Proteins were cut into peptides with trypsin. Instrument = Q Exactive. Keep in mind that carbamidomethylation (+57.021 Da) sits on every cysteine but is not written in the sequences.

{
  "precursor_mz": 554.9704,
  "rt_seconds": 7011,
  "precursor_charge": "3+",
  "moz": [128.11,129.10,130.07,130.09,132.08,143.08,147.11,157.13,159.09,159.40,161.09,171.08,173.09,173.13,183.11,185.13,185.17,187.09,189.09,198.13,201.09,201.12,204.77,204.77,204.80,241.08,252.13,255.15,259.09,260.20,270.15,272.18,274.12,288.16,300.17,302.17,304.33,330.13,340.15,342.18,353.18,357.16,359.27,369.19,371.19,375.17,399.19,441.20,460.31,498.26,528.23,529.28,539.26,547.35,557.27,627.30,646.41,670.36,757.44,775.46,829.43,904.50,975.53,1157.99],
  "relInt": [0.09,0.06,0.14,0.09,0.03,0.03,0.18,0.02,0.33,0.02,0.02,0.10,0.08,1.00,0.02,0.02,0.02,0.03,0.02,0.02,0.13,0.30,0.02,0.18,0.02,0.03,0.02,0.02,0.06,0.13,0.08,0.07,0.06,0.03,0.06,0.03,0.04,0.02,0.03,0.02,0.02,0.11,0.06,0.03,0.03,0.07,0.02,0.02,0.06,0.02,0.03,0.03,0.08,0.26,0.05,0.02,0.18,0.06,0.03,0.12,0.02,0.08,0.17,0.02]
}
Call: SITSWLAEEVSTVIK
How sure: confident
Mods: none
Error: +1.1 ppm
Share of listed intensity explained: 80%
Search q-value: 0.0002
Order taken from the database: S1-I2, S4-L6
Peak annotations: [(173.13, "a2"), (159.09, "imm(W)"), (201.12, "b2"), (547.35, "y5"), (646.41, "y6"), (147.11, "y1"), (975.53, "y9"), (201.09, "internal AE"), (260.20, "y2"), (775.46, "y7"), (357.16, "internal TSW-H2O"), (171.08, "internal TS-H2O"), (130.09, "y1-NH3"), (904.50, "y8"), (270.15, "internal VST-H2O"), (173.09, "internal AE-CO"), (375.17, "internal TSW"), (272.18, "internal WL-CO"), (259.09, "internal EE"), (670.36, "b6-H2O"), (129.10, "y1-H2O"), (460.31, "y4"), (300.17, "internal WL"), (274.12, "internal SW"), (359.27, "y3"), (557.27, "b5-H2O"), (371.19, "b4-H2O"), (302.17, "b3"), (757.44, "y7-H2O"), (241.08, "internal EE-H2O"), (288.16, "internal VST"), (185.13, "internal LA"), (183.11, "b2-H2O"), (330.13, "internal AEE"), (157.13, "internal LA-CO"), (189.09, "internal TS"), (161.09, "internal TS-CO")]